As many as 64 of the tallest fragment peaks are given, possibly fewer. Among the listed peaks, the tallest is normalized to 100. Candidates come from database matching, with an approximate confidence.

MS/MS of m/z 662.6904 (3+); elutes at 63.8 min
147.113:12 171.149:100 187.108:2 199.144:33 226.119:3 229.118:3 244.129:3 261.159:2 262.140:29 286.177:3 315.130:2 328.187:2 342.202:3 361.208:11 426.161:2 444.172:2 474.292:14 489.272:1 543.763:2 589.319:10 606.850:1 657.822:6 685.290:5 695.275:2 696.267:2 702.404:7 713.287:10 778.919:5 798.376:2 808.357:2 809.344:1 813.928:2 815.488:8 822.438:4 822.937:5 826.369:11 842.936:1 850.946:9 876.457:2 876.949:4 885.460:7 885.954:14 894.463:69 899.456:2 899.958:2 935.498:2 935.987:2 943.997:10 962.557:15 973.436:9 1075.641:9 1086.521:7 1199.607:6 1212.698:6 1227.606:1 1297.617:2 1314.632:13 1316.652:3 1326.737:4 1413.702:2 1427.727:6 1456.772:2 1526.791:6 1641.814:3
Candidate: VVSGSTENHLFLLDLVDK
Certainty: near certain
Lower-ranked matches: none found
Modified residues: none; Elemental formula: C89H144N22O29; Error: +1.2 ppm; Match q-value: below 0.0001; Protein match: Serine hydroxymethyltransferase (glyA, Q7N216); Protein positions: 309-326; Residues the ladder does not order: T6-E7
Peak assignments: a2 (171.15), y16++ (894.46), b2 (199.14), y2 (262.14), y8 (962.56), y4 (474.29), y16-NH3++ (885.95), y1 (147.11), y3 (361.21), y5 (589.32), y17++ (944.00), y9 (1075.64), y15++ (850.95), y7 (815.49), y6 (702.40), y16-H2O++ (885.46), y10 (1212.70), y13++ (778.92), y14++ iso1 (822.94), y14++ (822.44), y11 (1326.74), internal LLD (342.20), y2-H2O (244.13), b3 (286.18), internal LD (229.12), internal VS (187.11), internal DLV (328.19), y14-NH3++ (813.93), internal LF (261.16), internal FLLD (489.27), y10++ (606.85)

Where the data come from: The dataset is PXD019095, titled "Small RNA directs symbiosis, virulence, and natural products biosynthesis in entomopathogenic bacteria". Organism of origin: Photorhabdus laumondii. Cleaved with trypsin. Instrument used: Q Exactive.